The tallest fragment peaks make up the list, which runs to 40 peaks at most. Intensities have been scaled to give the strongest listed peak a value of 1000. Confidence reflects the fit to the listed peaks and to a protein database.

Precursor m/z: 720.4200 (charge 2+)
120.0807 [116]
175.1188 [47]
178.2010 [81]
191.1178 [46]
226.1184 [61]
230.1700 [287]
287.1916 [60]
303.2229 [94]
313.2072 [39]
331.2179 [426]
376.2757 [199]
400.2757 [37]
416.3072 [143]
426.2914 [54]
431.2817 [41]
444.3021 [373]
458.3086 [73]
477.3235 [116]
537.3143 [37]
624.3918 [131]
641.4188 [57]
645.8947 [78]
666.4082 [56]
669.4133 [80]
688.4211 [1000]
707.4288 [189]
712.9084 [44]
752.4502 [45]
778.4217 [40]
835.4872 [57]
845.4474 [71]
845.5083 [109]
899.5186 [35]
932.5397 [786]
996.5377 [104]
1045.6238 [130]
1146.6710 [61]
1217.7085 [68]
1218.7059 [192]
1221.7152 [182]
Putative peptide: (tmt)-TLPQM(ox)FTK(tmt), probability 0.99
Mods: a TMT 6/10/11-plex tag on the N-terminus, oxidation on M5 and a TMT 6/10/11-plex tag on K8
Theoretical neutral mass: 1438.8260 Da
Precursor error: -0.4 ppm
Matched intensity: 76%
Bonds covered: 6 of 7
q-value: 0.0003
Source protein: Protein transport protein Sec24A (Sec24a, Q3U2P1)
Taxon: Mus musculus
Measured neutral mass: 1438.825 Da
Stretches of unproven order: P3-Q4
Ion assignments:
| m/z | ion |
|---|---|
| 376.28 | y1 |
| 477.32 | y2 |
| 624.39 | y3 |
| 996.54 | y6 |
| 331.22 | b1 |
| 444.30 | b2 |
| 669.41 | b4 |
| 707.43 | y4-CH4SO |
| 835.49 | y5-CH4SO |
| 932.54 | y6-CH4SO |
| 1045.62 | y7-CH4SO |
| 426.29 | b2-H2O |
| 752.45 | b5-CH4SO |
| 899.52 | b6-CH4SO |
| 303.22 | a1 |
| 416.31 | a2 |
| 641.42 | a4 |
| 688.42 | p-CH4SO²⁺ |
| 120.08 | imm F |
| 230.17 | intact tag |

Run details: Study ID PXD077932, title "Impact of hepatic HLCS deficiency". The sample was prepared from Mus musculus. For digestion, trypsin was used. These are HCD spectra acquired on Orbitrap Fusion Lumos.